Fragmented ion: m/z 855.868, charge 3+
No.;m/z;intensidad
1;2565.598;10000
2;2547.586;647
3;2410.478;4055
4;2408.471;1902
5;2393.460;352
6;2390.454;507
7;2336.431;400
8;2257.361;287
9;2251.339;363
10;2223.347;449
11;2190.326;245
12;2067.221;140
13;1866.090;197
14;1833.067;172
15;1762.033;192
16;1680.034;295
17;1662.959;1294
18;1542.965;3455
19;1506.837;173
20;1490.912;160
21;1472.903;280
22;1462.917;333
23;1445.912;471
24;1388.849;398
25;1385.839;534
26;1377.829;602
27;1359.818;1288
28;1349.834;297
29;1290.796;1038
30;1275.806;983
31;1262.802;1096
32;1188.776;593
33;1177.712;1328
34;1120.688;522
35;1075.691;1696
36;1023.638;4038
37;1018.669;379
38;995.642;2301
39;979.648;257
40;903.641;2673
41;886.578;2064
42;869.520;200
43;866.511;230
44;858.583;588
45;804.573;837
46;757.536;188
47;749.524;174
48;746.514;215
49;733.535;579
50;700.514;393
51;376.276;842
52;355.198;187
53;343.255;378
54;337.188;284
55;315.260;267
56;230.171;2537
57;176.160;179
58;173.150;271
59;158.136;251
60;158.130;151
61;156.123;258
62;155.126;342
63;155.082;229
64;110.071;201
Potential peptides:
  (+229.16)-IK(+229.16)GEHPGLSIGDVAK(+229.16)K(+229.16), probability 99%
Chemical formula: C105[13C]16H205N25[15N]4O30
Calculated mass: 2564.5825 Da
Intensity explained: 78%
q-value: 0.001
Order not fixed by the main ion series: none
Fragment annotation:
ion	m/z
immonium H	110.07
internal PG	155.08
intact tag	230.17
a1	315.26
b1	343.26
internal PGLS	355.20
y1	376.28
b2	700.51
y2	733.54
b3	757.54
y3	804.57
a4	858.58
b4	886.58
y4	903.64
a5	995.64
y5	1018.67
b5	1023.64
y6	1075.69
b6	1120.69
b7	1177.71
y7	1188.78
a8	1262.80
y8	1275.81
b8	1290.80
a9	1349.83
b9-H2O	1359.82
b9	1377.83
y10	1445.91
a10	1462.92
b10-H2O	1472.90
b10	1490.91
y11	1542.97
b12	1662.96
y12	1680.03
b13	1762.03
b14	1833.07
y14	1866.09
b15	2190.33
y15	2223.35
precursor	2565.60

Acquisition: Sample source (organism): Homo sapiens. The sample: strain: iPSC line with NKX2-1 GFP and SFTPC tdTomato reporters; material: iPSC-derived alveolar epithelial type 2 cells; genotype: doxycycline-inducible KRAS G12D in AAVS1; extract: whole proteome; tmt mix: doxycycline vs vehicle. Proteins were cut into peptides with trypsin. The measurements were made on Q Exactive HF-X. Peaks come from MaxQuant's processed lists, in which most multiply charged fragments are given as 1+.